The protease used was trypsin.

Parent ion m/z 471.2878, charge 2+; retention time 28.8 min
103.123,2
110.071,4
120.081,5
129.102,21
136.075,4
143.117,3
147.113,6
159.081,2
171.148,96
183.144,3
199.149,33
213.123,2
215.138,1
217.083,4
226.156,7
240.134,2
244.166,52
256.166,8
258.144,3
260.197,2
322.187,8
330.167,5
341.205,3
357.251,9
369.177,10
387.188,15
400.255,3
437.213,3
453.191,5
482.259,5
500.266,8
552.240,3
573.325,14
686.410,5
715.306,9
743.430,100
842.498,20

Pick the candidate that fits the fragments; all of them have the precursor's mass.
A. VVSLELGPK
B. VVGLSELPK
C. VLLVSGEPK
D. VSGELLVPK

B. Matched b and y fragment ions: 4 for A, 8 for B, 3 for C and 3 for D.

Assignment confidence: secure, 99%
Identified fragments:
- 743.43: y_7
- 171.15: a_2
- 244.17: y_2
- 129.10: y_1-H2O
- 842.50: y_8
- 387.19: int(GLSE)
- 573.33: y_5
- 357.25: y_3
- 256.17: b_3
- 226.16: y_2-H2O
- 147.11: y_1
- 686.41: y_6
- 330.17: int(LSE)
- 217.08: int(SE)
- 258.14: int(GLS)
- 240.13: int(GLS-H2O)